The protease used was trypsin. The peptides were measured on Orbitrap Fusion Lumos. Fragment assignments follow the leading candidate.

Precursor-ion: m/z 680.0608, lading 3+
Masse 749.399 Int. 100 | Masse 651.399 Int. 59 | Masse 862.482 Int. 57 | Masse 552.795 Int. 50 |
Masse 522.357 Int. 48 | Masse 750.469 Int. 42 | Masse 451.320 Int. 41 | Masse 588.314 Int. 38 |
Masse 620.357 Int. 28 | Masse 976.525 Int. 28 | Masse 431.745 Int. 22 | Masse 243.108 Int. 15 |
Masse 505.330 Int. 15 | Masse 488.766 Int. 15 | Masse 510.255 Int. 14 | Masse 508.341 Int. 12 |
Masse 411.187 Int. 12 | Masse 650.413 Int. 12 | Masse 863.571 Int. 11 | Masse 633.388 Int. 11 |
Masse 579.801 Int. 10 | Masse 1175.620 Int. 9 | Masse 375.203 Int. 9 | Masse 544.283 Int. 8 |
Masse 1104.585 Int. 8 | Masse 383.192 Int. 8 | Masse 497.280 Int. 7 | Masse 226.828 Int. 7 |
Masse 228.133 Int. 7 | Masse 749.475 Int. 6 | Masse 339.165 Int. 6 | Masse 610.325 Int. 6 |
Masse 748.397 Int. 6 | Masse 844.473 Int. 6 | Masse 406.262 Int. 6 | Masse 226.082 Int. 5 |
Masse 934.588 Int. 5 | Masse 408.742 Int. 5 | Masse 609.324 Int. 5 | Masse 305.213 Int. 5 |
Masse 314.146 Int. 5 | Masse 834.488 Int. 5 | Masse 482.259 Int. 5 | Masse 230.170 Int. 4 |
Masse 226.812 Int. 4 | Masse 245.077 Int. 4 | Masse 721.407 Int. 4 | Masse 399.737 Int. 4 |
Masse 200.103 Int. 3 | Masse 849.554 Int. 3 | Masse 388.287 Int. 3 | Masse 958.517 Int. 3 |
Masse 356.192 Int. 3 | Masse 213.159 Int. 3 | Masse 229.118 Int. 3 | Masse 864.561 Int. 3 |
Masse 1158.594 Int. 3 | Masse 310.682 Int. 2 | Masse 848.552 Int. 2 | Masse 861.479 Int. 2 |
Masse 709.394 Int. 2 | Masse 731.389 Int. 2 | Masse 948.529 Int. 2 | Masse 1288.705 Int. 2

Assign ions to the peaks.
451.32: y1
522.36: y2
651.40: y3
750.47: y4
934.59: y6
406.26: b1
505.33: b2
620.36: b3
749.40: b4
862.48: b5
976.53: b6
1104.59: b7
1175.62: b8
1288.71: b9
633.39: y3-H2O
731.39: b4-H2O
844.47: b5-H2O
958.52: b6-H2O
1158.59: b8-NH3
721.41: a4
834.49: a5
948.53: a6
200.10: internal QA
213.16: internal LV
228.13: internal LN
229.12: internal VE
243.11: internal NQ
245.08: internal DE
314.15: internal NQA
356.19: internal LNQ
305.21: whole tag

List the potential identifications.
* (tmtpro)-TVDELNQALVEAK(tmtpro) (prob. 99%)

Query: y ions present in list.
y1, y2, y3, y4 and y6.

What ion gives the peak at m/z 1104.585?
The ion at m/z 1104.585 is b7, corresponding to the first 7 residues (TVDELNQ), charge 1+.